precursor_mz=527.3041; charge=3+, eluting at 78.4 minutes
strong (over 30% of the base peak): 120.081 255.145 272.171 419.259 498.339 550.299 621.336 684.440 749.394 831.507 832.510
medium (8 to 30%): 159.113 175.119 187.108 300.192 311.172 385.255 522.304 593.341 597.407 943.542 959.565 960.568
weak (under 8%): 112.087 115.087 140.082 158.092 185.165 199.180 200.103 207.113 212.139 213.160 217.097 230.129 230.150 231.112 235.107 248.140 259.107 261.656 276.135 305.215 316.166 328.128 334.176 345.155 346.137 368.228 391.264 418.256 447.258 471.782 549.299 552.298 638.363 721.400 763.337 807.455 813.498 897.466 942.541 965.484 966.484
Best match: (tmtpro)-NMAQFSVLLPR (99%)
Modifications: a TMTpro tag on the N-terminus | Molecular formula: C65[13C]7H119N17[15N]2O18S | Cleavages seen: 10 of 10 | From protein: S-methyl-5'-thioadenosine phosphorylase (MTAP, Q13126) | Observed mass: 1578.890 Da
Ions assigned: y(1) +R at 175.119; y(2) +P at 272.171; y(3) +L at 385.255; y(4) +L at 498.339; y(5) +V at 597.407; y(6) +S at 684.440; y(7) +F at 831.507; y(8) +Q at 959.565; b(1) +(tmtpro)-N at 419.259; b(2) +M at 550.299; b(3) +A at 621.336; b(4) +Q at 749.394; y(1)-NH3 at 158.092; y(2)-NH3 at 255.145; y(3)-NH3 at 368.228; y(7)-H2O at 813.498; y(8)-NH3 at 942.541; b(6)-H2O at 965.484; a(1) at 391.264; a(2) at 522.304; a(3) at 593.341; a(4) at 721.400; internal SV-CO at 159.113; internal VL-CO at 185.165; internal SV at 187.108; internal AQ at 200.103; internal FS-CO at 207.113; internal VL at 213.160; internal FS-H2O at 217.097; internal FS at 235.107; internal QF-CO at 248.140; internal QF at 276.135; internal SVL at 300.192; internal FSV-H2O at 316.166; internal FSV at 334.176; internal FSVL at 447.258; R-NH3 immonium at 112.087; F immonium at 120.081; whole tag at 305.215; y(8)-NH3 13C at 943.542; b(6)-H2O 13C at 966.484

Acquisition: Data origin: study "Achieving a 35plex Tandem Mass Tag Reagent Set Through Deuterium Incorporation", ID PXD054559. The sample was obtained from Homo sapiens. Sample details: material: cells. Peptides were produced with trypsin as the protease. The technique used to fragment the peptides was HCD.